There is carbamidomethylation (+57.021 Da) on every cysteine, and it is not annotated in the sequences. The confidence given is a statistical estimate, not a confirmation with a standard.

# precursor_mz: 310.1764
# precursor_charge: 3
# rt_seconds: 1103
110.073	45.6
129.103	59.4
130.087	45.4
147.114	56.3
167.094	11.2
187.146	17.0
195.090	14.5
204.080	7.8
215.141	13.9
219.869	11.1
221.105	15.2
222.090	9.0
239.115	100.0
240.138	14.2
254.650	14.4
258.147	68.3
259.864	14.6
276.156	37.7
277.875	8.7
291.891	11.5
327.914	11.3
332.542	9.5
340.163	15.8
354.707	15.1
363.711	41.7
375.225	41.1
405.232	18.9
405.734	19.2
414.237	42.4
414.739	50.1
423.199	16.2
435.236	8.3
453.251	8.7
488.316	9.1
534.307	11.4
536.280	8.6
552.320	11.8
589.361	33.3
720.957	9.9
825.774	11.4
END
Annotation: imm. H at 110.073, y1-H2O+ at 129.103, y1-NH3+ at 130.087, y1+ at 147.114, internal TL-CO at 187.146, internal TL at 215.141, b4++ at 221.105, internal TH at 239.115, y2-H2O+ at 258.147, y2+ at 276.156, b3+ at 340.163, y6-H2O++ at 354.707, y6++ at 363.711, y3+ at 375.225, y7-H2O++ at 405.232, y7-H2O++ M+1 at 405.734, y7++ at 414.237, b4-H2O+ at 423.199, y4+ at 488.316, b5-H2O+ at 536.280, y5+ at 589.361
Shortlist:
1. TTHTLVEK [0.99]
Modified residues: none
Formula: C40H69N11O14
Theoretical neutral mass: 927.5025 Da
Error: +5.2 ppm
Backbone bonds with an ion: 7 of 7

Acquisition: The sample originates from Homo sapiens. Fragmentation technique: HCD.